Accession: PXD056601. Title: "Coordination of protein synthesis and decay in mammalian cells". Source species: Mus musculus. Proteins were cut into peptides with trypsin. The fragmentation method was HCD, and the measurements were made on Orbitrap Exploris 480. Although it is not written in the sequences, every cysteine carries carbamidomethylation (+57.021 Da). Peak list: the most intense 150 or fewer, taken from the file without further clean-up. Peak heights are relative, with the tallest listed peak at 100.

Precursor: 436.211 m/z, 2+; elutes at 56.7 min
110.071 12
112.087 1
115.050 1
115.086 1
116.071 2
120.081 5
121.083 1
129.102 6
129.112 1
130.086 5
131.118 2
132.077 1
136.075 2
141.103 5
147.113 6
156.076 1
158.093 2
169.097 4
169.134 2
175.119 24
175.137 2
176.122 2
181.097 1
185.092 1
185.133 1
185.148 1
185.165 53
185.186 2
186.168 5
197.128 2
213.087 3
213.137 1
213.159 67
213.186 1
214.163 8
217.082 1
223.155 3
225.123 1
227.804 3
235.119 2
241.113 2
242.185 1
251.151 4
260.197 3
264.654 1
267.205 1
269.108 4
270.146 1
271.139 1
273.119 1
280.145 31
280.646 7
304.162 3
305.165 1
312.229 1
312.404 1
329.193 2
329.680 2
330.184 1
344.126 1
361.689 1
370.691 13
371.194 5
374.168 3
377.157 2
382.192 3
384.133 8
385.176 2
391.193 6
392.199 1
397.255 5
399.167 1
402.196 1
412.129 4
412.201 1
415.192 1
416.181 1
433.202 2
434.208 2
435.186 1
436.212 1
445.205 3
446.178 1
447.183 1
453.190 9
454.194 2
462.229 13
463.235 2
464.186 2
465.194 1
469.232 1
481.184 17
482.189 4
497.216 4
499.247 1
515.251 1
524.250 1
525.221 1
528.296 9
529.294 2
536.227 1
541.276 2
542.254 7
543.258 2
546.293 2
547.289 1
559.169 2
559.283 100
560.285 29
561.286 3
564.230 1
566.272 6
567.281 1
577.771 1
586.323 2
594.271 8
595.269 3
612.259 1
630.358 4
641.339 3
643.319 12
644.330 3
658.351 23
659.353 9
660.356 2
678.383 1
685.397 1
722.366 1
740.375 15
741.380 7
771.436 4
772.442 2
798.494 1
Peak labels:
y(1): 147.113
y(2): 260.197
y(3): 397.255
y(4): 528.296
y(4)^2+: 264.654
y(5): 643.319
y(6): 740.375
y(6)^2+: 370.691
b(3): 344.126
y(1)-H2O: 129.102
y(1)-NH3: 130.086
y(2)-H2O: 242.185
y(6)-H2O: 722.366
y(6)-H2O^2+: 361.689
prec^2+: 436.212
imm. H: 110.071
y(6)^2+ iso1: 371.194
y(6) iso1: 741.380
Putative peptide: MPDMHIK (90%)
Modified residues: none | Share of listed intensity explained: 15% | Bond coverage: 6 of 6 | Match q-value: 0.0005 | Source protein: AHNAK nucleoprotein (Ahnak, E9Q616) | Position in protein: 4227-4233
Probable co-eluting peptide: VLVPATDR, charge 2, m/z 435.75; its peaks: y(1) 175.119, b(2) 213.159, b(3) 312.229, y(3) 391.193, y(4) 462.229, y(5) 559.283, y(6) 658.351, y(7) 771.436